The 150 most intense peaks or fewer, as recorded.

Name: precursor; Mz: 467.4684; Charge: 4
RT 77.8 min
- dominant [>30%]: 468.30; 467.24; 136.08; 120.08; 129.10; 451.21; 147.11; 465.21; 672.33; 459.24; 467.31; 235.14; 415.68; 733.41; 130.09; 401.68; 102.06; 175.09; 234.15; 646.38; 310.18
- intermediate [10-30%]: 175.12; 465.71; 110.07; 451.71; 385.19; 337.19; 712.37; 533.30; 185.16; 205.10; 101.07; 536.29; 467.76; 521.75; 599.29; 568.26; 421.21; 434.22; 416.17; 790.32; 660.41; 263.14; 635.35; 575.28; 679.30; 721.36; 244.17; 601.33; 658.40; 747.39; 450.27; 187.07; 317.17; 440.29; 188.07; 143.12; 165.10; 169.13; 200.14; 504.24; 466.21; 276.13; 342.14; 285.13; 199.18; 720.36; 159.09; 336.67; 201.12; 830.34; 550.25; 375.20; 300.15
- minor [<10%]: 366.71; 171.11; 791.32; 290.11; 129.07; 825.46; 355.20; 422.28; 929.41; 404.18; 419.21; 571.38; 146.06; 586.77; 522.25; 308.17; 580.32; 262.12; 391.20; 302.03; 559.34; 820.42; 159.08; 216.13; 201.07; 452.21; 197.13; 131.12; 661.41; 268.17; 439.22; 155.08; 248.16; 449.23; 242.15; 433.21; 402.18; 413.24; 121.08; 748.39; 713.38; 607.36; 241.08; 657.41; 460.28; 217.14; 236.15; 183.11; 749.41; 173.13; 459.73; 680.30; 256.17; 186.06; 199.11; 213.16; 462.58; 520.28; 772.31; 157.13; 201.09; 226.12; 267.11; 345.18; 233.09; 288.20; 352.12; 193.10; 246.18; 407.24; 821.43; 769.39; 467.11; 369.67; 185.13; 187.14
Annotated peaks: 101.07 = Q immonium, 102.06 = E immonium, 110.07 = H immonium, 120.08 = F immonium, 121.08 = F immonium iso1, 129.10 = y1-18, 130.09 = y1-17, 136.08 = Y immonium, 147.11 = y1, 262.12 = b2, 310.18 = y2, 342.14 = b5(2+), 404.18 = y6-18(2+), 415.68 = b6(2+), 416.17 = b6(2+) iso1, 421.21 = y3-18, 439.22 = y3, 465.21 = b7(2+), 465.71 = b7(2+) iso1, 466.21 = b7(2+) iso2, 521.75 = b8(2+), 522.25 = b8(2+) iso1, 550.25 = y4-18, 568.26 = y4, 679.30 = y5-17, 680.30 = y5-17 iso1, 830.34 = b6, 929.41 = b7
Suggested sequence: FNHHM[+15.9949]FVLEQEEYK
Estimated confidence: probable
Share of listed intensity explained: 30%; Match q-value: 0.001; Observed mass: 1865.844 Da; Termini: one end was not made by the enzyme

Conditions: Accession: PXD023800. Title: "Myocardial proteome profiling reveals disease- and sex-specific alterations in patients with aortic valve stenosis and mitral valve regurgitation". Taxonomy: Homo sapiens. Experimental condition: run type: pooled QC; method: Q Exactive HF-X, label-free data-dependent acquisition, unfractionated. Cleaved with trypsin. Fragmentation = HCD.